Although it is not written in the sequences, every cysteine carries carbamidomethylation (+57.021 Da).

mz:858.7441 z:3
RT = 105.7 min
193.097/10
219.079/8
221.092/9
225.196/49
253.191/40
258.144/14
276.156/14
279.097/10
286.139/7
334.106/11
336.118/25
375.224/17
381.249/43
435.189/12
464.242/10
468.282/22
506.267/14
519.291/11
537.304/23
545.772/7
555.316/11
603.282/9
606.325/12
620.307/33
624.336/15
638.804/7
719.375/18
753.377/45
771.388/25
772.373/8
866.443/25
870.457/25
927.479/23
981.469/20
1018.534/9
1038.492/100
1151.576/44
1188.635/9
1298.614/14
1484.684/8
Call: [Delta:H(2)C(2)]-ILQSSSEVGYDAM[Oxidation]LGDFVNMVEK
Estimated probability: 90%
Runners-up: none
PTMs: an acetaldehyde adduct on the N-terminus and oxidation on M13 | Precursor error: +2.9 ppm | Share of listed intensity explained: 91% | Precursor neutral mass: 2573.210 Da | Stretches of unproven order: I1-L2, S6-E7, D11-A12, E22-K23
Ions assigned: {"193.097": "int GY-CO", "219.079": "int AM[Oxidation]", "221.092": "int GY", "225.196": "a(2)", "253.191": "b(2)", "258.144": "y(2)-H2O", "276.156": "y(2)", "279.097": "int YD", "286.139": "int EVG", "334.106": "int DAM[Oxidation]", "336.118": "int GYD", "375.224": "y(3)", "381.249": "b(3)", "435.189": "int VGYD", "468.282": "b(4)", "506.267": "y(4)", "537.304": "b(5)-H2O", "555.316": "b(5)", "603.282": "y(5)-NH3", "620.307": "y(5)", "624.336": "b(6)-H2O", "719.375": "y(6)", "753.377": "b(7)-H2O", "771.388": "b(7)", "866.443": "y(7)", "870.457": "b(8)", "927.479": "b(9)", "981.469": "y(8)", "1038.492": "y(9)", "1151.576": "y(10)", "1298.614": "y(11)", "1484.684": "y(13)"}

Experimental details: This one is from Mus musculus. The sample: strain: C57BL/6; material: jejunum enterocytes. The proteins underwent trypsin digestion. Fragmentation mode: HCD.